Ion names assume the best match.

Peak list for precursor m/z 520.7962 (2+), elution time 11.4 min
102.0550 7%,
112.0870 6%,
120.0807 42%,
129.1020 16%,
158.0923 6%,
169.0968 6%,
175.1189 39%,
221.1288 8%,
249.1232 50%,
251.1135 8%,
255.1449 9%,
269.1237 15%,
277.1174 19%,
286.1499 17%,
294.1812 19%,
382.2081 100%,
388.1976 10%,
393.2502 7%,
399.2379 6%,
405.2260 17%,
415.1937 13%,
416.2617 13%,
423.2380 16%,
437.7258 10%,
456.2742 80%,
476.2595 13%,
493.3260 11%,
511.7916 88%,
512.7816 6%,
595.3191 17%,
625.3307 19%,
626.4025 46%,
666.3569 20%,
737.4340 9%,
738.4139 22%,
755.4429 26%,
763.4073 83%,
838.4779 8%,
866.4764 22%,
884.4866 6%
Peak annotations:
175.1189 y1 +R
416.2617 y3 +LQ
626.4025 y5 +PI
755.4429 y6 +E
456.2742 y7++ +R
286.1499 b2 +ER
415.1937 b3 +E
625.3307 b5 +PI
738.4139 b6 +L
866.4764 b7 +Q
158.0923 y1-NH3
399.2379 y3-NH3
737.4340 y6-H2O
269.1237 b2-NH3
102.0550 a1
838.4779 a7
511.7916 precursor-H2O++
112.0870 immonium R-NH3
Peptide candidates:
#1 EREPILQR, strong
#2 EREPIIQR, very weak
The I/L forms fit the peaks equally well.
Mass error: +0.4 ppm
Share of listed intensity explained: 47%
Cleavages seen: 6 of 7
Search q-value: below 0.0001
From protein: Metallophosphoesterase (Amuc_0072, B2ULC8)
Location: 213-220
Taxon: Akkermansia muciniphila
Observed mass: 1039.578 Da

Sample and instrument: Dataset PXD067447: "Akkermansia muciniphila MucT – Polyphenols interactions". Sample from Akkermansia muciniphila ATCC BAA-835. Recorded for this sample: strain: MucT (ATCC BAA-835); material: cells; medium: basal medium; treatment: vehicle control; time: 21 h. Digest: trypsin. Instrument: Orbitrap Exploris 480; fragmentation: HCD.